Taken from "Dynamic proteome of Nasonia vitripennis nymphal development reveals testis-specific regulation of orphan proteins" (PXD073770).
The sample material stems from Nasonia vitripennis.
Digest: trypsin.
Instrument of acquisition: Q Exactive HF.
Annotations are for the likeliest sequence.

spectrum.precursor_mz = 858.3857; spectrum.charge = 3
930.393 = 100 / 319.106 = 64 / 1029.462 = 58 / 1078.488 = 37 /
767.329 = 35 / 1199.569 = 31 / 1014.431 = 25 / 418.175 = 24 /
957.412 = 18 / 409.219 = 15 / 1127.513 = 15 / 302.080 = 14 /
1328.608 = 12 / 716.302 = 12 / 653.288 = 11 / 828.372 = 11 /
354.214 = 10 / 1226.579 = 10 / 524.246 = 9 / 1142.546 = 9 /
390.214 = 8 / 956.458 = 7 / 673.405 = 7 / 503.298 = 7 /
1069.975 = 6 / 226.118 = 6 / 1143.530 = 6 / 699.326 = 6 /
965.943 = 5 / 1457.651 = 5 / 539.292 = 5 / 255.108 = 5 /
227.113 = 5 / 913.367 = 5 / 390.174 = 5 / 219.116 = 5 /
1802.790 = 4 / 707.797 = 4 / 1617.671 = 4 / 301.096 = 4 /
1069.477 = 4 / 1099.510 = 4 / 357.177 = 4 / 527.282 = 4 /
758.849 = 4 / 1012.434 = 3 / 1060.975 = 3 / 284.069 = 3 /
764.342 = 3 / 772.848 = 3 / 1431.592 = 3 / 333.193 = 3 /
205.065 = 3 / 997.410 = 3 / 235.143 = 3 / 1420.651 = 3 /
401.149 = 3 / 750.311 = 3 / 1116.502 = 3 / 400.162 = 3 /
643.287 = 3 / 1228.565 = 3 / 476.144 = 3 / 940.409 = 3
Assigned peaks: 409.219: y3 +SFR | 524.246: y4 +D | 653.288: y5 +E | 767.329: y6 +N | 930.393: y7 +Y | 1029.462: y8 +V | 1142.546: y9 +L | 1199.569: y10 +G | 1328.608: y11 +E | 1457.651: y12 +E | 1617.671: y13 +C[Carbamidomethyl] | 1078.488: y18++ | 319.106: b3 +NGM[Oxidation] | 418.175: b4 +V | 643.287: b6 +PQ | 956.458: b9 +KGQ | 1431.592: b13 | 716.302: b13++ | 772.848: b14++ +L | 750.311: y6-NH3 | 913.367: y7-NH3 | 1012.434: y8-NH3 | 957.412: y16-NH3++ | 1069.477: y18-H2O++ | 1069.975: y18-NH3++ | 255.108: b3-CH4SO | 301.096: b3-H2O | 302.080: b3-NH3 | 400.162: b4-H2O | 401.149: b4-NH3 | 205.065: internal-GM[Oxidation] | 226.118: internal-PQ | 354.214: internal-PQK | 476.144: internal-C[Carbamidomethyl]EEG | 539.292: internal-PQKGQ | 699.326: internal-PQKGQC[Carbamidomethyl]
Best match: NGM[Oxidation]VPQKGQC[Carbamidomethyl]EEGLVYNEDSFR
Probability: 0.99
PTMs: oxidation on M3 and carbamidomethylation on C10 | Monoisotopic mass: 2572.1322 Da | Precursor mass error: +1.2 ppm | Matched intensity: 77% | Bonds covered: 14 of 21 | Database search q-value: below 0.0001 | Species: Nasonia vitripennis | Measured neutral mass: 2572.135 Da | Order not fixed by the main ion series: N1-M3, P5-Q6, K7-Q9, S20-R22